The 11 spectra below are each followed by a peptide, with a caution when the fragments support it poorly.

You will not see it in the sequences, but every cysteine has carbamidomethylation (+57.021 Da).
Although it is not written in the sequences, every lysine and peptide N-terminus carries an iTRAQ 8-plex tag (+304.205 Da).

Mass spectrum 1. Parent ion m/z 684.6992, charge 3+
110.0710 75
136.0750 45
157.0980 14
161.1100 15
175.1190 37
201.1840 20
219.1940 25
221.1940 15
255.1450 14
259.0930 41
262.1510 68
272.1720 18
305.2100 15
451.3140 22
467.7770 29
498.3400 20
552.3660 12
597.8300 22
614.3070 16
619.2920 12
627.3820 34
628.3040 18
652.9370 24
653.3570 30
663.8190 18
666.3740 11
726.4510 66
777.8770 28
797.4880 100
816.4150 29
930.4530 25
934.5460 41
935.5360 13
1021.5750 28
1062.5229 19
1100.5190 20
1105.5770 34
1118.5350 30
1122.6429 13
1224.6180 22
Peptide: GFSGYNTSHAVELLPR
How sure: 99%
Alternatives: none found
Theoretical neutral mass: 2051.0743 Da
Bonds covered: 10 of 15
Protein's organism: Phaeodactylum tricornutum
Fragment assignments:
110.0710 75 immonium H
136.0750 45 immonium Y
157.0980 14 ?
161.1100 15 ?
175.1190 37 y(1)
201.1840 20 ?
219.1940 25 ?
221.1940 15 ?
255.1450 14 y(2)-NH3
259.0930 41 ?
262.1510 68 ?
272.1720 18 y(2)
305.2100 15 cleaved tag
451.3140 22 ?
467.7770 29 y(8)²⁺
498.3400 20 y(4)
552.3660 12 ?
597.8300 22 ?
614.3070 16 ?
619.2920 12 ?
627.3820 34 y(5)
628.3040 18 b(9)²⁺
652.9370 24 ?
653.3570 30 b(4)
663.8190 18 b(10)²⁺
666.3740 11 ?
726.4510 66 y(6)
777.8770 28 b(12)²⁺
797.4880 100 y(7)
816.4150 29 b(5)
930.4530 25 ?
934.5460 41 y(8)
935.5360 13 ?
1021.5750 28 y(9)
1062.5229 19 ?
1100.5190 20 ?
1105.5770 34 ?
1118.5350 30 b(8)
1122.6429 13 ?
1224.6180 22 ?

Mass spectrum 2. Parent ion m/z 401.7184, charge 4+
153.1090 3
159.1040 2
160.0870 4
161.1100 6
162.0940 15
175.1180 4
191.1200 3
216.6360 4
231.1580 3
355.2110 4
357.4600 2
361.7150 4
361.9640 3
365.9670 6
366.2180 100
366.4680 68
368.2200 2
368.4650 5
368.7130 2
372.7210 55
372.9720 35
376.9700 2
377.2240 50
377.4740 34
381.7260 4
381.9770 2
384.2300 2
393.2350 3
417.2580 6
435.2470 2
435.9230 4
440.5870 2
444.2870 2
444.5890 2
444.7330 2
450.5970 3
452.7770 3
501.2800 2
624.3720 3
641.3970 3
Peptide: RLTTGATS(+79.97)TRR
How sure: 65%
Alternatives: RLTTGAT(+79.97)STRR [15%]; RLTTGATST(+79.97)RR [10%]
The fragments leave the site open.
Protein's organism: Phaeodactylum tricornutum
Fragment assignments, taking the likeliest candidate:
153.1090 3 ?
159.1040 2 ?
160.0870 4 ?
161.1100 6 ?
162.0940 15 ?
175.1180 4 y(1)
191.1200 3 ?
216.6360 4 y(3)²⁺
231.1580 3 b(1)²⁺
355.2110 4 ?
357.4600 2 ?
361.7150 4 ?
361.9640 3 ?
365.9670 6 ?
366.2180 100 ?
366.4680 68 ?
368.2200 2 ?
368.4650 5 ?
368.7130 2 ?
372.7210 55 ?
372.9720 35 ?
376.9700 2 ?
377.2240 50 p-H3PO4⁴⁺
377.4740 34 p-H3PO4⁴⁺ iso1
381.7260 4 ?
381.9770 2 ?
384.2300 2 ?
393.2350 3 ?
417.2580 6 b(5)²⁺
435.2470 2 ?
435.9230 4 ?
440.5870 2 ?
444.2870 2 ?
444.5890 2 ?
444.7330 2 ?
450.5970 3 ?
452.7770 3 b(6)²⁺
501.2800 2 y(4)-H3PO4
624.3720 3 ?
641.3970 3 ?

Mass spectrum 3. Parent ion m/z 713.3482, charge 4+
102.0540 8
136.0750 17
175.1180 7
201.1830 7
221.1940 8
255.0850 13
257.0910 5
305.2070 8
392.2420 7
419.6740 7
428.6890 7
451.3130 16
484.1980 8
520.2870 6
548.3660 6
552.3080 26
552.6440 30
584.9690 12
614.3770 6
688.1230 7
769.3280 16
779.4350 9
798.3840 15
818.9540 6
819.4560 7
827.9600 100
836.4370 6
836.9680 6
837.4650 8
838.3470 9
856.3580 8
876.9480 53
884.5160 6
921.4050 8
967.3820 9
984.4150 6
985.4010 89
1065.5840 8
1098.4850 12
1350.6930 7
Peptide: SM(+15.99)DDSEIPSTTKS(+79.97)QGFLFR
How sure: 70%
Alternatives: SM(+15.99)DDSEIPST(+79.97)TKSQGFLFR [5%]; SM(+15.99)DDSEIPS(+79.97)TTKSQGFLFR [5%]; SM(+15.99)DDSEIPSTT(+79.97)KSQGFLFR [5%]
The fragments leave the site open.
Protein's organism: Phaeodactylum tricornutum
Fragment assignments, taking the likeliest candidate:
102.0540 8 immonium E
136.0750 17 ?
175.1180 7 y(1)
201.1830 7 ?
221.1940 8 ?
255.0850 13 ?
257.0910 5 ?
305.2070 8 ?
392.2420 7 b(1)
419.6740 7 ?
428.6890 7 ?
451.3130 16 ?
484.1980 8 ?
520.2870 6 ?
548.3660 6 ?
552.3080 26 ?
552.6440 30 ?
584.9690 12 y(12)³⁺
614.3770 6 ?
688.1230 7 ?
769.3280 16 b(4)
779.4350 9 y(11)-H3PO4²⁺
798.3840 15 ?
818.9540 6 ?
819.4560 7 ?
827.9600 100 y(12)-H3PO4²⁺
836.4370 6 y(7)-H3PO4
836.9680 6 ?
837.4650 8 ?
838.3470 9 b(5)-H2O
856.3580 8 b(5)
876.9480 53 y(12)²⁺
884.5160 6 ?
921.4050 8 b(6)-CH4SO
967.3820 9 ?
984.4150 6 ?
985.4010 89 b(6)
1065.5840 8 ?
1098.4850 12 b(7)
1350.6930 7 ?

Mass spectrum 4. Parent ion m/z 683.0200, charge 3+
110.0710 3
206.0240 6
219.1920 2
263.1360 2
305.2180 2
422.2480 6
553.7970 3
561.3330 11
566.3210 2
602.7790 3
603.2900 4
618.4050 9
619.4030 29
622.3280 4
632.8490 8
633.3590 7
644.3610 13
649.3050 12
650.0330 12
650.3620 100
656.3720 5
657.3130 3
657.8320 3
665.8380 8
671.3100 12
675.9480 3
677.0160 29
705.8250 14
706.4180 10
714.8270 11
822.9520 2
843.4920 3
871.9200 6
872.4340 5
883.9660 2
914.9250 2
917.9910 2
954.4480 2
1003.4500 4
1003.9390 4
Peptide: NRS(+79.97)FSVEHSPAK
How sure: 50%
Alternatives: NRSFS(+79.97)VEHSPAK [35%]; something unlisted [15%]
The fragments leave the site open.
Fragment assignments, taking the likeliest candidate:
110.0710 3 immonium H
206.0240 6 ?
219.1920 2 ?
263.1360 2 ?
305.2180 2 ?
422.2480 6 y(5)²⁺
553.7970 3 b(7)-H3PO4²⁺
561.3330 11 ?
566.3210 2 ?
602.7790 3 b(7)²⁺
603.2900 4 ?
618.4050 9 ?
619.4030 29 y(3)
622.3280 4 b(8)-H3PO4²⁺
632.8490 8 ?
633.3590 7 ?
644.3610 13 ?
649.3050 12 ?
650.0330 12 ?
650.3620 100 p-H3PO4³⁺
656.3720 5 ?
657.3130 3 ?
657.8320 3 ?
665.8380 8 b(9)-H3PO4²⁺
671.3100 12 b(8)²⁺
675.9480 3 ?
677.0160 29 p-H2O³⁺
705.8250 14 b(9)-H2O²⁺
706.4180 10 ?
714.8270 11 b(9)²⁺
822.9520 2 ?
843.4920 3 y(5)
871.9200 6 ?
872.4340 5 ?
883.9660 2 ?
914.9250 2 ?
917.9910 2 ?
954.4480 2 ?
1003.4500 4 ?
1003.9390 4 ?

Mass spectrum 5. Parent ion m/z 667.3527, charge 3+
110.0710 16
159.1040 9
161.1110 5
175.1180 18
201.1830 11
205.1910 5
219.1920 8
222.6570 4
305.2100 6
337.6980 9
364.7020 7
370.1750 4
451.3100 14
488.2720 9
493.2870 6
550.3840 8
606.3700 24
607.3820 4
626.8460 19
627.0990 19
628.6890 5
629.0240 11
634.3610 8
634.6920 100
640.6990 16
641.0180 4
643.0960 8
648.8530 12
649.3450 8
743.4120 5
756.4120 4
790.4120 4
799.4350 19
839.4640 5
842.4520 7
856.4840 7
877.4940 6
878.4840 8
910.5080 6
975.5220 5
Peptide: STLPSNAALS(+79.97)TELRR
How sure: 85%
Alternatives: STLPSNAALST(+79.97)ELRR [10%]
The fragments leave the site open.
Theoretical neutral mass: 1999.0406 Da
Bonds covered: 6 of 14
Protein's organism: Phaeodactylum tricornutum
Fragment assignments, taking the likeliest candidate:
110.0710 16 ?
159.1040 9 ?
161.1110 5 ?
175.1180 18 y(1)
201.1830 11 ?
205.1910 5 ?
219.1920 8 ?
222.6570 4 y(3)²⁺
305.2100 6 cleaved tag
337.6980 9 y(5)²⁺
364.7020 7 ?
370.1750 4 ?
451.3100 14 ?
488.2720 9 ?
493.2870 6 b(2)
550.3840 8 ?
606.3700 24 b(3)
607.3820 4 ?
626.8460 19 ?
627.0990 19 ?
628.6890 5 ?
629.0240 11 ?
634.3610 8 ?
634.6920 100 p-H3PO4³⁺
640.6990 16 ?
641.0180 4 ?
643.0960 8 ?
648.8530 12 y(12)-H3PO4²⁺
649.3450 8 ?
743.4120 5 y(6)-H3PO4
756.4120 4 ?
790.4120 4 ?
799.4350 19 ?
839.4640 5 ?
842.4520 7 ?
856.4840 7 y(7)-H3PO4
877.4940 6 ?
878.4840 8 ?
910.5080 6 ?
975.5220 5 b(7)

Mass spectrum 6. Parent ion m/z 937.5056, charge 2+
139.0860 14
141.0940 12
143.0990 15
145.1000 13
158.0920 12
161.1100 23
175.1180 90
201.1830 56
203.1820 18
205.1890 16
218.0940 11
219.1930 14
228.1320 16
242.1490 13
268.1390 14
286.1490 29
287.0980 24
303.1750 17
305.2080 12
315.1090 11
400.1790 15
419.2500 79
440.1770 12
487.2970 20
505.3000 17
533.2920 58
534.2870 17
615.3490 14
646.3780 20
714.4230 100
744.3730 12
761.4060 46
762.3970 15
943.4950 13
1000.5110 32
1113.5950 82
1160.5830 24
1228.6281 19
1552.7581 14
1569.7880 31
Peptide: NNIDLGNDVQALQR
How sure: 99%
Alternatives: none found
Theoretical neutral mass: 1872.9960 Da
Bonds covered: 11 of 13
Protein's organism: Phaeodactylum tricornutum
Fragment assignments:
139.0860 14 ?
141.0940 12 ?
143.0990 15 ?
145.1000 13 ?
158.0920 12 y(1)-NH3
161.1100 23 ?
175.1180 90 y(1)
201.1830 56 ?
203.1820 18 ?
205.1890 16 ?
218.0940 11 ?
219.1930 14 ?
228.1320 16 int. NI
242.1490 13 int. LQ
268.1390 14 ?
286.1490 29 y(2)-NH3
287.0980 24 int. GND
303.1750 17 y(2)
305.2080 12 ?
315.1090 11 ?
400.1790 15 int. DLGN
419.2500 79 b(1)
440.1770 12 ?
487.2970 20 y(4)
505.3000 17 a(2)
533.2920 58 b(2)
534.2870 17 ?
615.3490 14 y(5)
646.3780 20 b(3)
714.4230 100 y(6)
744.3730 12 b(4)-NH3
761.4060 46 b(4)
762.3970 15 ?
943.4950 13 y(8)
1000.5110 32 y(9)
1113.5950 82 y(10)
1160.5830 24 b(8)
1228.6281 19 y(11)
1552.7581 14 ?
1569.7880 31 ?

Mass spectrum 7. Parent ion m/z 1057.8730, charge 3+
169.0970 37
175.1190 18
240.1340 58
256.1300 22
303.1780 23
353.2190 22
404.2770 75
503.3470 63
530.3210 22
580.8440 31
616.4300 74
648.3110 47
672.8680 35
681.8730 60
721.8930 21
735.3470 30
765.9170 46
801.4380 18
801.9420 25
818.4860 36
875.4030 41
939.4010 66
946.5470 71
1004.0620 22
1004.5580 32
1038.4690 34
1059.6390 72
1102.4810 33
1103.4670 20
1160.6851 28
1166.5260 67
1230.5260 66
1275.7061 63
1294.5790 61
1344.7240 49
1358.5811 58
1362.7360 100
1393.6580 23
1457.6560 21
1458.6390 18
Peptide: VVISDQLTDSPAALVQGAYGM(+15.99)SPTM(+15.99)QR
How sure: 99%
Alternatives: none found
Theoretical neutral mass: 3170.5895 Da
Bonds covered: 18 of 26
Protein's organism: Phaeodactylum tricornutum
Fragment assignments:
169.0970 37 int. PA
175.1190 18 y(1)
240.1340 58 int. PAA
256.1300 22 int. SPA
303.1780 23 y(2)
353.2190 22 int. PAAL
404.2770 75 b(1)
503.3470 63 b(2)
530.3210 22 ?
580.8440 31 ?
616.4300 74 b(3)
648.3110 47 y(5)
672.8680 35 ?
681.8730 60 ?
721.8930 21 ?
735.3470 30 y(6)
765.9170 46 ?
801.4380 18 ?
801.9420 25 ?
818.4860 36 b(5)
875.4030 41 y(8)-CH4SO
939.4010 66 y(8)
946.5470 71 b(6)
1004.0620 22 ?
1004.5580 32 ?
1038.4690 34 y(9)-CH4SO
1059.6390 72 b(7)
1102.4810 33 y(9)
1103.4670 20 ?
1160.6851 28 b(8)
1166.5260 67 y(11)-CH4SO
1230.5260 66 y(11)
1275.7061 63 b(9)
1294.5790 61 y(12)-CH4SO
1344.7240 49 b(10)-H2O
1358.5811 58 y(12)
1362.7360 100 b(10)
1393.6580 23 y(13)-CH4SO
1457.6560 21 y(13)
1458.6390 18 ?

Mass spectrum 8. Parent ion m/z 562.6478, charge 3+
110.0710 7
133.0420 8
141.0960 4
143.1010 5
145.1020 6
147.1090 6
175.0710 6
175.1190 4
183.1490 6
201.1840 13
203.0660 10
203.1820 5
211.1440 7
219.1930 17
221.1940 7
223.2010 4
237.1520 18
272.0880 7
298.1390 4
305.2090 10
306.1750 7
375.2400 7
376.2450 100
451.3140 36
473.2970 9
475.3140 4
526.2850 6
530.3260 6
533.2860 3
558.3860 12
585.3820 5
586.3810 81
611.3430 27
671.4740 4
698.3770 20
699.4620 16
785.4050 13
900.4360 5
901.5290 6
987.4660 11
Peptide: APILSDSSCK
How sure: 99%
Alternatives: none found
Theoretical neutral mass: 1684.9279 Da
Bonds covered: 9 of 9
Protein's organism: Bos taurus
Fragment assignments:
110.0710 7 ?
133.0420 8 immonium C(cam)
141.0960 4 ?
143.1010 5 ?
145.1020 6 ?
147.1090 6 ?
175.0710 6 int. SS
175.1190 4 ?
183.1490 6 int. PI-CO
201.1840 13 ?
203.0660 10 int. SD
203.1820 5 ?
211.1440 7 int. PI
219.1930 17 ?
221.1940 7 ?
223.2010 4 ?
237.1520 18 ?
272.0880 7 ?
298.1390 4 ?
305.2090 10 cleaved tag
306.1750 7 y(2)²⁺
375.2400 7 ?
376.2450 100 b(1)
451.3140 36 y(1)
473.2970 9 b(2)
475.3140 4 ?
526.2850 6 int. PILSD
530.3260 6 ?
533.2860 3 ?
558.3860 12 a(3)
585.3820 5 ?
586.3810 81 b(3)
611.3430 27 y(2)
671.4740 4 a(4)
698.3770 20 y(3)
699.4620 16 b(4)
785.4050 13 y(4)
900.4360 5 y(5)
901.5290 6 b(6)
987.4660 11 y(6)

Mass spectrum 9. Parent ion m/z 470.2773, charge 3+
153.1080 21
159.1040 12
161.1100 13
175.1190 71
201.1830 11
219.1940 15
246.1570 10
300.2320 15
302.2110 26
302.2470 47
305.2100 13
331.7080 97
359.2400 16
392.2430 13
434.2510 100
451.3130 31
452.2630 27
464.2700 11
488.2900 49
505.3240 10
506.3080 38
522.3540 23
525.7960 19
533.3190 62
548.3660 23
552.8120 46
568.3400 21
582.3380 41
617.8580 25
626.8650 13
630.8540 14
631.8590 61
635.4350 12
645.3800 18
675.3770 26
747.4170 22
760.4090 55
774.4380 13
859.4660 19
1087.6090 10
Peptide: EVVDRFLAR
How sure: 99%
Alternatives: none found
Theoretical neutral mass: 1407.8141 Da
Bonds covered: 7 of 8
Protein's organism: Phaeodactylum tricornutum
Fragment assignments:
153.1080 21 ?
159.1040 12 ?
161.1100 13 ?
175.1190 71 y(1)
201.1830 11 ?
219.1940 15 ?
246.1570 10 y(2)
300.2320 15 ?
302.2110 26 ?
302.2470 47 ?
305.2100 13 cleaved tag
331.7080 97 y(5)²⁺
359.2400 16 y(3)
392.2430 13 ?
434.2510 100 b(1)
451.3130 31 ?
452.2630 27 b(5)²⁺
464.2700 11 p-H2O³⁺
488.2900 49 y(8)²⁺
505.3240 10 a(2)
506.3080 38 y(4)
522.3540 23 ?
525.7960 19 b(6)²⁺
533.3190 62 b(2)
548.3660 23 ?
552.8120 46 ?
568.3400 21 ?
582.3380 41 b(7)²⁺
617.8580 25 b(8)²⁺
626.8650 13 ?
630.8540 14 ?
631.8590 61 ?
635.4350 12 ?
645.3800 18 y(5)-NH3
675.3770 26 ?
747.4170 22 b(4)
760.4090 55 y(6)-NH3
774.4380 13 ?
859.4660 19 ?
1087.6090 10 ?

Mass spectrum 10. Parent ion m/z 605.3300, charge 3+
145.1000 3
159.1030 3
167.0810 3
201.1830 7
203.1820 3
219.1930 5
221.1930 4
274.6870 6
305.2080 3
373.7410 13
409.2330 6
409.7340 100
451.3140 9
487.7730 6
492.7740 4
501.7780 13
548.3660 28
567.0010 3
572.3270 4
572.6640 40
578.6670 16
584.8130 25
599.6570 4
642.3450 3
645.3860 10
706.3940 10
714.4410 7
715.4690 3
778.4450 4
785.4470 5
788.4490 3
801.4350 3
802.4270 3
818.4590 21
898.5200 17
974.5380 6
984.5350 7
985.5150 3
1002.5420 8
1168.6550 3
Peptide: IREDPSPS(+79.97)PK
How sure: 90%
Alternatives: none found
Theoretical neutral mass: 1812.9596 Da
Bonds covered: 4 of 9
Protein's organism: Phaeodactylum tricornutum
Fragment assignments:
145.1000 3 ?
159.1030 3 ?
167.0810 3 ?
201.1830 7 ?
203.1820 3 ?
219.1930 5 ?
221.1930 4 ?
274.6870 6 y(2)²⁺
305.2080 3 cleaved tag
373.7410 13 ?
409.2330 6 ?
409.7340 100 b(4)²⁺
451.3140 9 y(1)
487.7730 6 ?
492.7740 4 b(6)-H2O²⁺
501.7780 13 b(6)²⁺
548.3660 28 y(2)
567.0010 3 ?
572.3270 4 ?
572.6640 40 p-H3PO4³⁺
578.6670 16 ?
584.8130 25 b(8)-H3PO4²⁺
599.6570 4 ?
642.3450 3 ?
645.3860 10 ?
706.3940 10 ?
714.4410 7 y(4)-H3PO4
715.4690 3 ?
778.4450 4 ?
785.4470 5 ?
788.4490 3 ?
801.4350 3 b(4)-NH3
802.4270 3 ?
818.4590 21 b(4)
898.5200 17 y(6)-H3PO4
974.5380 6 ?
984.5350 7 b(6)-H2O
985.5150 3 b(6)-NH3
1002.5420 8 b(6)
1168.6550 3 ?

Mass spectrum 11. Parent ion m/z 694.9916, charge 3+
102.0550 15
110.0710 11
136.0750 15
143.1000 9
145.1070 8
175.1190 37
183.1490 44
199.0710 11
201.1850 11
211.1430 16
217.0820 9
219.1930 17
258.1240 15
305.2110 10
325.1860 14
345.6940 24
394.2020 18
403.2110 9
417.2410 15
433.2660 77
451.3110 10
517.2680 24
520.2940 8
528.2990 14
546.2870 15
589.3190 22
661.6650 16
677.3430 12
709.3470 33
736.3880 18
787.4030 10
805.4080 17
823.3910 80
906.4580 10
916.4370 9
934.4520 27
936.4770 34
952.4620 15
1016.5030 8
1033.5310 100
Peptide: QSS(+79.97)FSEPLNYELER
How sure: 75%
Alternatives: QSSFS(+79.97)EPLNYELER [15%]; QS(+79.97)SFSEPLNYELER [5%]
The fragments leave the site open.
Protein's organism: Phaeodactylum tricornutum
Fragment assignments, taking the likeliest candidate:
102.0550 15 immonium E
110.0710 11 ?
136.0750 15 immonium Y
143.1000 9 ?
145.1070 8 ?
175.1190 37 y(1)
183.1490 44 int. PL-CO
199.0710 11 int. SE-H2O
201.1850 11 ?
211.1430 16 int. PL
217.0820 9 int. SE
219.1930 17 ?
258.1240 15 ?
305.2110 10 cleaved tag
325.1860 14 int. PLN
345.6940 24 ?
394.2020 18 ?
403.2110 9 ?
417.2410 15 y(3)
433.2660 77 b(1)
451.3110 10 ?
517.2680 24 y(8)²⁺
520.2940 8 b(2)
528.2990 14 ?
546.2870 15 y(4)
589.3190 22 b(3)-H3PO4
661.6650 16 ?
677.3430 12 ?
709.3470 33 y(5)
736.3880 18 b(4)-H3PO4
787.4030 10 ?
805.4080 17 ?
823.3910 80 y(6)
906.4580 10 ?
916.4370 9 ?
934.4520 27 ?
936.4770 34 y(7)
952.4620 15 b(6)-H3PO4
1016.5030 8 y(8)-NH3
1033.5310 100 y(8)

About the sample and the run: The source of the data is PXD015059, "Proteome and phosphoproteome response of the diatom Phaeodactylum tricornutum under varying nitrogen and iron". The specimen is from Phaeodactylum tricornutum. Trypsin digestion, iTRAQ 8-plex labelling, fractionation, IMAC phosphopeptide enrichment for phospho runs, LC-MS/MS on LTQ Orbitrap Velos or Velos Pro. The digestion used trypsin. Acquisition was done on LTQ Orbitrap Velos.